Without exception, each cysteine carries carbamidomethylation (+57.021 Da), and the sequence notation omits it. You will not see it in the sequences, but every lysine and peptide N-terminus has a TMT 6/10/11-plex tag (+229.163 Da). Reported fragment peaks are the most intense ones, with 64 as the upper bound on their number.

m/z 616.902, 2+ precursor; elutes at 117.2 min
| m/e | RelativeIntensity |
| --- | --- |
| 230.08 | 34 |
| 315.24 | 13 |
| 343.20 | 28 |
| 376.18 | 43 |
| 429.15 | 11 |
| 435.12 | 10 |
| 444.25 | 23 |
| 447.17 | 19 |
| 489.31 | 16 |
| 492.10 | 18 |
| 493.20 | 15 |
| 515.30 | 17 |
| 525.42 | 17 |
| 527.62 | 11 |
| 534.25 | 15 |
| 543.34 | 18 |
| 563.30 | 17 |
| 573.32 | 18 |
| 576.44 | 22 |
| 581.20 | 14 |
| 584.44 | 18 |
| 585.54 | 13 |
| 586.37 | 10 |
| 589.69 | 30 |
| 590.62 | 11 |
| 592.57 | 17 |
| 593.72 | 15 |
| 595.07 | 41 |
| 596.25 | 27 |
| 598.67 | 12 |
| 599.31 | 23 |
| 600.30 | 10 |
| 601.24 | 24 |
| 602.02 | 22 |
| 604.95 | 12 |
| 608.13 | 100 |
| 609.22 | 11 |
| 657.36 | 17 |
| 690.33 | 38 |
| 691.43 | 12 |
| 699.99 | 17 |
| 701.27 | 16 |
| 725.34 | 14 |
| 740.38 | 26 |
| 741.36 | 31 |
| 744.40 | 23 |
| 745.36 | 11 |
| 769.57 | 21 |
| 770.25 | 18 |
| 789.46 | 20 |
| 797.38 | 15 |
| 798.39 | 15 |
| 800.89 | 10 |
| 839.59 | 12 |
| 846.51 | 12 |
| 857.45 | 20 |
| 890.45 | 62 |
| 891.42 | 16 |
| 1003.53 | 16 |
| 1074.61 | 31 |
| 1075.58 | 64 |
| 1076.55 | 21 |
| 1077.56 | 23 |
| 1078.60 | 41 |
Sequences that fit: {"LTVNSLK": "99%"}
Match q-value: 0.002 | From protein: Isoform 2 of Neural cell adhesion molecule L1-like protein (Chl1, P70232-2) | Position in protein: 222-228 | Organism: Mus musculus | Stretches of unproven order: none
Identified fragments:
315.24: a1+
343.20: b1+
376.18: y1+
444.25: b2+
489.31: y2+
515.30: a3+
543.34: b3+
576.44: y3+
608.13: precursor-H2O++
657.36: b4+
690.33: y4+
691.43: y4+ 13C
744.40: b5+
745.36: b5+ 13C
789.46: y5+
857.45: b6+
890.45: y6+
891.42: y6+ 13C

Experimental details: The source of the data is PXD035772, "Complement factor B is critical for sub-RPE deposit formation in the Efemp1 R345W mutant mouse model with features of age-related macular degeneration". Organism: Mus musculus. enzyme=trypsin. Fragment spectra were generated by CID and measured on Orbitrap Fusion Lumos. Fragment m/z values are accurate only to about 0.5.